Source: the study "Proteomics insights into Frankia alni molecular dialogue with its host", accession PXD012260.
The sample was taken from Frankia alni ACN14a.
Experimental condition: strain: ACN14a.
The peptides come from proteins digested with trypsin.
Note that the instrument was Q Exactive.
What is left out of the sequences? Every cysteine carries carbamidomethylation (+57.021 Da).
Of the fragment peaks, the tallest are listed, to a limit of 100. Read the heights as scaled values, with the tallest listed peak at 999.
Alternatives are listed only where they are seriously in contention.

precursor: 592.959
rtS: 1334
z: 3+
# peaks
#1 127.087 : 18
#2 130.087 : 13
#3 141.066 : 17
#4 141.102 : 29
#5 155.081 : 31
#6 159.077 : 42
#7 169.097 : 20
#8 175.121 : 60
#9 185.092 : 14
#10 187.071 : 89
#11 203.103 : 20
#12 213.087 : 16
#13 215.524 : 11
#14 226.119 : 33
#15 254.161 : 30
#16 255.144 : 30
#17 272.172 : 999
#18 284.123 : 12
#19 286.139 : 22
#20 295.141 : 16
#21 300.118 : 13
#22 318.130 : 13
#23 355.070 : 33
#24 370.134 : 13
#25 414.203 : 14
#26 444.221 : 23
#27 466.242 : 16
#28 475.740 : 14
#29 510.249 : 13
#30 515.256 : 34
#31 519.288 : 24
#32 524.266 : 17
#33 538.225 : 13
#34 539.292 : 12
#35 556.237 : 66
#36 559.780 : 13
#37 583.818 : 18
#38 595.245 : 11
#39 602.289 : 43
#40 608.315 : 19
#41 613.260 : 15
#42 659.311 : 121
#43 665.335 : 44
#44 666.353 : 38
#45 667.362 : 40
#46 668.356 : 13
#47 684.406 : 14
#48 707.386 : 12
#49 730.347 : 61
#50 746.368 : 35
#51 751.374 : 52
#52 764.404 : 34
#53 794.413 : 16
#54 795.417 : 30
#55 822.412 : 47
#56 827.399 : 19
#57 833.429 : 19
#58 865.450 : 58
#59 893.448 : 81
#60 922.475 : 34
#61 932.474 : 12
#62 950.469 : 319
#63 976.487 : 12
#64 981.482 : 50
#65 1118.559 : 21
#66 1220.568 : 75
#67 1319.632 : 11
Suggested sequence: GEVPRPDAAGPAGSAGDPR
Match probability: 99%
Competing matches: none
Elemental formula: C73H117N25O27 | Monoisotopic mass: 1775.8551 Da | Explained intensity: 80% | Protein match: Coenzyme Q-binding protein COQ10 START domain-containing protein (FRAAL6787, Q0RAY0) | Residues: 147-165 | Precursor neutral mass: 1775.855 Da | Stretches of unproven order: G1-E2, P4-R5, P6-D7, G16-D17
Peaks accounted for: 127.087 internal GP-CO | 141.102 internal PA-CO | 155.081 internal GP | 159.077 a2 | 169.097 internal PA | 175.121 y1 | 185.092 internal PD-CO | 187.071 b2 | 213.087 internal PD | 226.119 internal AGP | 254.161 y2-H2O | 255.144 y2-NH3 | 272.172 y2 | 284.123 internal PDA | 286.139 b3 | 414.203 y9++ | 444.221 y4 | 466.242 internal PRPD | 475.740 b10++ | 515.256 y5 | 524.266 b11++ | 539.292 b5 | 559.780 b12++ | 602.289 y6 | 608.315 internal PRPDAA | 659.311 y7 | 730.347 y8 | 746.368 y16++ | 751.374 b7 | 794.413 a8 | 822.412 b8 | 827.399 y9 | 865.450 a9 | 893.448 b9 | 922.475 a10 | 950.469 b10 | 1118.559 b12 | 1220.568 y14-H2O